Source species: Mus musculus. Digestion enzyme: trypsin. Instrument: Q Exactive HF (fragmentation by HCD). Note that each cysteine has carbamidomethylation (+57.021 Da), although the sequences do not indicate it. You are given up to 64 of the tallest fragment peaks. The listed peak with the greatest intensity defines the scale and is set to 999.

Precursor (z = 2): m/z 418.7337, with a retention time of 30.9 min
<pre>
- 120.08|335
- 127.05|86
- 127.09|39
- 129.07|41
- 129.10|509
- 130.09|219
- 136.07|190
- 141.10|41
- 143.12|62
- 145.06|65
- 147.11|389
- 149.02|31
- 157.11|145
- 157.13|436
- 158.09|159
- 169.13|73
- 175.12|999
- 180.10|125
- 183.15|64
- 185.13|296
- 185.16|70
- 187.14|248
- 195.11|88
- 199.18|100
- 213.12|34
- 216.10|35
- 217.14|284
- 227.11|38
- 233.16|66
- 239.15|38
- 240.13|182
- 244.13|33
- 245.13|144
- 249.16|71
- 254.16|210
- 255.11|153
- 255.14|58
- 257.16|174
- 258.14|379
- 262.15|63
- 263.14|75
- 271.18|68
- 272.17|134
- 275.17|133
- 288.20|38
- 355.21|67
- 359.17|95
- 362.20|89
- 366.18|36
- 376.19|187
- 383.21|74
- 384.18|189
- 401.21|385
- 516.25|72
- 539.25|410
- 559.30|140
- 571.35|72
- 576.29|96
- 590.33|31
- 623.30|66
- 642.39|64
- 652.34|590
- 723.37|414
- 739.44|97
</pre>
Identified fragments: 175.12 y1; 262.15 y2; 376.19 y3; 539.25 y4; 652.34 y5; 723.37 y6; 185.13 b2; 157.11 y1-H2O; 158.09 y1-NH3; 359.17 y3-NH3; 157.13 a2; 136.07 imm(Y)
Match: LALYNSR 0.99
Molecular formula: C37H61N11O11
Precursor error: -2.8 ppm
Explained intensity: 38%
Cleavages seen: 6 of 6
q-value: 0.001
Organism: Mus musculus
Neutral mass: 835.453 Da
Order not fixed by the main ion series: none